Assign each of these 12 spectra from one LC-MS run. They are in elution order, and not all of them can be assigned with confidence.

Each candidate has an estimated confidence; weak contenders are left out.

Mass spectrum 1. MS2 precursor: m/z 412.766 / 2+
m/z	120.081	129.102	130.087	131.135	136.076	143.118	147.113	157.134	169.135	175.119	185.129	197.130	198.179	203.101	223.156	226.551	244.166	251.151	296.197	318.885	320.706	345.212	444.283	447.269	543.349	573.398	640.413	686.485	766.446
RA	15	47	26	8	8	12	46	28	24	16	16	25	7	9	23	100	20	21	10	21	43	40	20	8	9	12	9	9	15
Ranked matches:
1. LAPVVPTK: very high, 99%
Source protein: D-lactate dehydrogenase (cytochrome) (FOMPIDRAFT_134292, S8ESF5)
Protein positions: 280-287
Assigned peaks:
* 147.11 = y1
* 345.21 = y3
* 444.28 = y4
* 543.35 = y5
* 640.41 = y6
* 320.71 = y6²⁺
* 185.13 = b2
* 129.10 = y1-H2O
* 130.09 = y1-NH3
* 157.13 = a2
* 296.20 = internal PVV

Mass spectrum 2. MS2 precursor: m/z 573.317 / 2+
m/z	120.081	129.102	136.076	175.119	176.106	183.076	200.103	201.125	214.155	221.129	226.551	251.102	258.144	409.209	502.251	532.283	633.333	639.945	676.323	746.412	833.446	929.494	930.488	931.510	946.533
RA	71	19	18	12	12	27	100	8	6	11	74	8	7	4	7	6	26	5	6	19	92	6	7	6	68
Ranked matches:
1. AQISITNSVGR: very high, 99%
Assigned peaks:
* 175.12 = y1
* 532.28 = y5
* 633.33 = y6
* 746.41 = y7
* 833.45 = y8
* 946.53 = y9
* 200.10 = b2
* 929.49 = y9-NH3
* 183.08 = b2-NH3
* 201.13 = internal IS

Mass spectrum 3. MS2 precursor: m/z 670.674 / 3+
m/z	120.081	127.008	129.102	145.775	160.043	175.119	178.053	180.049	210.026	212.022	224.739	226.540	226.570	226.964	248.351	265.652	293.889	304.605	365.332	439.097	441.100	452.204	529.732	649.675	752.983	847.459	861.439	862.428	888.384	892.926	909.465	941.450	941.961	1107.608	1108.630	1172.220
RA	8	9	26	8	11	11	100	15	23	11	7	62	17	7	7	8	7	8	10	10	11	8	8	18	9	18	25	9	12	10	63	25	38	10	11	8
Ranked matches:
1. KPGM[Oxidation]SRDDLFSTNASVIR: high, 90%
Source protein: malate dehydrogenase (FOMPIDRAFT_1152597, S8DUW8)
Protein positions: 103-120
Assigned peaks:
* 175.12 = y1
* 847.46 = y8
* 1107.61 = y10
* 892.93 = y16²⁺
* 941.45 = y17²⁺
* 452.20 = b8²⁺
* 120.08 = imm(F)

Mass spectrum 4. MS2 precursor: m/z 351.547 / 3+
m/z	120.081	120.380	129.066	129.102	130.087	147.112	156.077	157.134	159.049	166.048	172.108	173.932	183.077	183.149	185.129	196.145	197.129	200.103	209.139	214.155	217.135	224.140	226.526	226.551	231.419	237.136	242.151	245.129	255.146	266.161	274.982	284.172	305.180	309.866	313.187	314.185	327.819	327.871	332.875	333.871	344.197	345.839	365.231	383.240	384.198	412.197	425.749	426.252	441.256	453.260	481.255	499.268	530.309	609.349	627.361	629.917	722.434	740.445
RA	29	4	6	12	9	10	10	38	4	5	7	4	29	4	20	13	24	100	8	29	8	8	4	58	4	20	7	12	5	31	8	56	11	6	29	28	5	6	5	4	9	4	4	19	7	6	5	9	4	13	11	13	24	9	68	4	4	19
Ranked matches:
1. LAQLPFVHK: very high, 99%
Source protein: phosphatidylserine decarboxylase (FOMPIDRAFT_140862, S8F1Y4)
Protein positions: 4-12
Assigned peaks:
* 147.11 = y1
* 284.17 = y2
* 383.24 = y3
* 530.31 = y4
* 627.36 = y5
* 314.19 = y5²⁺
* 740.45 = y6
* 185.13 = b2
* 313.19 = b3
* 129.10 = y1-H2O
* 130.09 = y1-NH3
* 266.16 = y2-H2O
* 365.23 = y3-H2O
* 157.13 = a2
* 344.20 = internal PFV
* 481.26 = internal PFVH
* 120.08 = imm(F)

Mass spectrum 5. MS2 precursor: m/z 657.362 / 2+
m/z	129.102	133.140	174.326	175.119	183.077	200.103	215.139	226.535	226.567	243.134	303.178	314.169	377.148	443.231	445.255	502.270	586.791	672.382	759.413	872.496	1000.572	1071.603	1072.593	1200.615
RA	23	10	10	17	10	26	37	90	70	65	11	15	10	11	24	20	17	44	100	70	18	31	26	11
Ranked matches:
1. LEAQISGLQAAGR: very high, 99%
Source protein: Ubiquitin carboxyl-terminal hydrolase (FOMPIDRAFT_1038210, S8DYQ9)
Protein positions: 232-244
Assigned peaks:
* 175.12 = y1
* 303.18 = y3
* 502.27 = y5
* 672.38 = y7
* 759.41 = y8
* 872.50 = y9
* 1000.57 = y10
* 1071.60 = y11
* 1200.62 = y12
* 243.13 = b2
* 314.17 = b3
* 215.14 = a2
* 200.10 = internal AQ

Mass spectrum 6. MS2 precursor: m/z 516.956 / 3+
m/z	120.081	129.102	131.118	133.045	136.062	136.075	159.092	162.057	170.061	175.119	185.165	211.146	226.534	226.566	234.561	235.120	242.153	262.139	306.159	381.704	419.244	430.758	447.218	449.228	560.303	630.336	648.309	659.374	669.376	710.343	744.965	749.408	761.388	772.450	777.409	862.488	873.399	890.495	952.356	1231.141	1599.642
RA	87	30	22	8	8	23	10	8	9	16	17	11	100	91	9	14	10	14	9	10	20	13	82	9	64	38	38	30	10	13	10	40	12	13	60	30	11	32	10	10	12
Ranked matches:
1. RPYGVGFLVIGQDK: high, 90%
Assigned peaks:
* 262.14 = y2
* 447.22 = y4
* 560.30 = y5
* 659.37 = y6
* 772.45 = y7
* 630.34 = b6
* 777.41 = b7
* 890.50 = b8
* 129.10 = y1-H2O
* 749.41 = a7
* 862.49 = a8
* 120.08 = imm(F)
* 136.08 = imm(Y)

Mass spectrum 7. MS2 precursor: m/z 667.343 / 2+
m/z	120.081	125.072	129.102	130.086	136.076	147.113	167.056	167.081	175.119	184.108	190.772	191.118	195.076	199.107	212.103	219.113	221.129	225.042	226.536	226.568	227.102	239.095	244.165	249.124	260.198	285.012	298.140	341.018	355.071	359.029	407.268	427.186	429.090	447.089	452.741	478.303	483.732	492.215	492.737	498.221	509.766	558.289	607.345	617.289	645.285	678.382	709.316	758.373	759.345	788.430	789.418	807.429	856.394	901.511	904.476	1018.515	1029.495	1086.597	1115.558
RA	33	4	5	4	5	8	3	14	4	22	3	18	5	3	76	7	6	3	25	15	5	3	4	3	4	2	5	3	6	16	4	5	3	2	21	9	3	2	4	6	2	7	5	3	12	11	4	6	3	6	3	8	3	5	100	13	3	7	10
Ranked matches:
1. FAPNPEAEAFLK: very high, 99%
Source protein: NADPH--cytochrome P450 reductase (FOMPIDRAFT_159000, S8EQ94)
Protein positions: 381-392
Assigned peaks:
* 147.11 = y1
* 260.20 = y2
* 407.27 = y3
* 478.30 = y4
* 607.35 = y5
* 678.38 = y6
* 807.43 = y7
* 904.48 = y8
* 452.74 = y8²⁺
* 1018.52 = y9
* 509.77 = y9²⁺
* 1115.56 = y10
* 558.29 = y10²⁺
* 219.11 = b2
* 856.39 = b8
* 129.10 = y1-H2O
* 130.09 = y1-NH3
* 789.42 = y7-H2O
* 191.12 = a2
* 184.11 = internal PN-CO
* 199.11 = internal PE-CO
* 212.10 = internal PN
* 227.10 = internal PE
* 298.14 = internal PEA
* 427.19 = internal PEAE
* 498.22 = internal PEAEA
* 645.29 = internal PEAEAF
* 120.08 = imm(F)

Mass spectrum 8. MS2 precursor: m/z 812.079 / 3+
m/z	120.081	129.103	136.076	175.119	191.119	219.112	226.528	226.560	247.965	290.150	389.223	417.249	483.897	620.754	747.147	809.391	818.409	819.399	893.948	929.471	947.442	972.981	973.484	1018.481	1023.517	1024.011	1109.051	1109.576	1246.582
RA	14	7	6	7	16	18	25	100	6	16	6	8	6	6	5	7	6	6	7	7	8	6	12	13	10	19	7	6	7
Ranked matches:
1. AFAVTSAGIEGGKNLAESAQDLER: high, 90%
Assigned peaks:
* 175.12 = y1
* 417.25 = y3
* 818.41 = y7
* 947.44 = y8
* 1018.48 = y9
* 893.95 = y17²⁺
* 929.47 = y18²⁺
* 972.98 = y19²⁺
* 1023.52 = y20²⁺
* 219.11 = b2
* 290.15 = b3
* 389.22 = b4
* 191.12 = a2
* 120.08 = imm(F)
* 973.48 = y19²⁺ iso1
* 1024.01 = y20²⁺ iso1

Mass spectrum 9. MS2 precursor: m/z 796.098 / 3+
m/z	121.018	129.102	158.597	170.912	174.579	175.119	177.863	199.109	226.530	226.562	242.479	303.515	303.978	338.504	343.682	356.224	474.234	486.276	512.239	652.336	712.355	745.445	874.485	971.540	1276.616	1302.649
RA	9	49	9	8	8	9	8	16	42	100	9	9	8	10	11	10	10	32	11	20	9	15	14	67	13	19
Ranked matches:
1. MKDVLKTEELDIPEGVEVTIK: low, 45%
2. MKDVIKTEELDIPEGVEVTIK: low, 45%
Assigned peaks, assuming the first:
* 745.45 = y7
* 874.49 = y8
* 971.54 = y9
* 486.28 = y9²⁺
* 474.23 = b4
* 1302.65 = b11
* 129.10 = y1-H2O

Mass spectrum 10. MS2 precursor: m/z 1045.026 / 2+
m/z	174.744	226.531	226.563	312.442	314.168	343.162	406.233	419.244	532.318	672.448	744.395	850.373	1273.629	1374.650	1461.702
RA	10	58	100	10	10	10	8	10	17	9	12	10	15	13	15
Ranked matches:
1. IAEAATASTGETLEPDIPFR: high, 90%
Source protein: FACT complex subunit (FOMPIDRAFT_1163429, S8FPE1)
Protein positions: 812-831
Assigned peaks:
* 532.32 = y4
* 744.40 = y6
* 1273.63 = y11
* 1461.70 = y13
* 314.17 = b3

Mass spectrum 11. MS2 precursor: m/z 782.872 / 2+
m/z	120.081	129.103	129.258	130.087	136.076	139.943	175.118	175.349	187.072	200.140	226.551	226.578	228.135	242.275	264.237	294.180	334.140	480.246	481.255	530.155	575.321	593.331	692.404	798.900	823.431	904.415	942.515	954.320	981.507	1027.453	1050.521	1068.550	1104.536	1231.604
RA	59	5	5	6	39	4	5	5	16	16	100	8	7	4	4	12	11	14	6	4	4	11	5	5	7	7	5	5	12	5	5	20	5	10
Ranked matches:
1. EGFYSGTMVIGEFK: very high, 99%
Source protein: leucine--tRNA ligase (FOMPIDRAFT_1054942, S8EYC5)
Protein positions: 486-499
Assigned peaks:
* 294.18 = y2
* 480.25 = y4
* 593.33 = y5
* 692.40 = y6
* 823.43 = y7
* 981.51 = y9
* 1068.55 = y10
* 1231.60 = y11
* 187.07 = b2
* 334.14 = b3
* 129.10 = y1-H2O
* 130.09 = y1-NH3
* 575.32 = y5-H2O
* 1050.52 = y10-H2O
* 120.08 = imm(F)
* 136.08 = imm(Y)

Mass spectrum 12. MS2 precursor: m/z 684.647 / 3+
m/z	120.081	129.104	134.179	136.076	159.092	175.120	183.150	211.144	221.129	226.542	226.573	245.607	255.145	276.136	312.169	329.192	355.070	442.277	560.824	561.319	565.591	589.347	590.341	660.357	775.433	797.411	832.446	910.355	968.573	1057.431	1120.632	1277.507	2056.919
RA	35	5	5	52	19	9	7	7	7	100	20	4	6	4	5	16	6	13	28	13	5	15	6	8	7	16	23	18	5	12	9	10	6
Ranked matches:
1. STYDRGDDFYGWFLGPR: very high, 99%
Source protein: sphingolipid C(9)-methyltransferase (FOMPIDRAFT_1044244, S8F2T0)
Protein positions: 185-201
Assigned peaks:
* 175.12 = y1
* 329.19 = y3
* 442.28 = y4
* 589.35 = y5
* 775.43 = y6
* 832.45 = y7
* 910.36 = b8
* 1057.43 = b9
* 1277.51 = b11
* 255.15 = y2-NH3
* 312.17 = y3-NH3
* 120.08 = imm(F)
* 136.08 = imm(Y)
* 159.09 = imm(W)

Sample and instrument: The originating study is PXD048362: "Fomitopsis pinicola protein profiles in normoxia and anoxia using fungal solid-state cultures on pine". Species sampled: Fomitopsis pinicola. Shotgun proteomics compared the brown-rot fungus Fomitopsis pinicola grown in solid-state culture on pine wood under normoxia (air) and anoxia (nitrogen). The aim was to characterise the molecular changes, including wood-degrading enzymes, induced by each atmosphere. Cleaved with trypsin. Measured on Orbitrap Exploris 480.